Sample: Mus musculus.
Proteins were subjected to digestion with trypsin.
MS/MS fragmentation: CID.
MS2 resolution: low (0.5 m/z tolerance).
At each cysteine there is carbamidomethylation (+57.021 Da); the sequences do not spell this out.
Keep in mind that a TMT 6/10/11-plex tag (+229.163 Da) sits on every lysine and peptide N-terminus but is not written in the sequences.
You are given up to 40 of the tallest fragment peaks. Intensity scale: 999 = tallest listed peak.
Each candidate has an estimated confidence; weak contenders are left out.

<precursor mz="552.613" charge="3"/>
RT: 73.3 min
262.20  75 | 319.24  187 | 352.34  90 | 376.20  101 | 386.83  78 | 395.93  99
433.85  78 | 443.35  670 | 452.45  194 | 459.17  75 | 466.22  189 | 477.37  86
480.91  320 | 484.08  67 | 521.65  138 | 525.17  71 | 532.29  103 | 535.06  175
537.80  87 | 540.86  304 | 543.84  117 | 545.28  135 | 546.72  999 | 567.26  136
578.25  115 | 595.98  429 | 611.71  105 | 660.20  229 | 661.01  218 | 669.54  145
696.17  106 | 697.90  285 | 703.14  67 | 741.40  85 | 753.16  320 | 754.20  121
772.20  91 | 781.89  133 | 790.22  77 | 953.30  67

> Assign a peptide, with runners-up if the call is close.
#1 DNPFSLGETFGSR (prob. 99%)

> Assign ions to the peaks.
262.20  y_2
319.24  y_3
352.34  b_4^2+
395.93  b_5^2+
433.85  y_8^2+
443.35  b_6-H2O^2+
452.45  b_6^2+
459.17  b_2
466.22  y_4
477.37  y_9^2+
480.91  b_7^2+
545.28  b_8^2+
546.72  p-H2O^3+
567.26  y_5
595.98  b_9^2+
669.54  b_10^2+
696.17  y_6
697.90  b_11^2+
703.14  b_4
741.40  b_12^2+
753.16  y_7
754.20  y_7 iso1
790.22  b_5
953.30  y_9

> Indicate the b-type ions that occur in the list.
b2, b4, b5, b6, b7, b8, b9, b10, b11 and b12.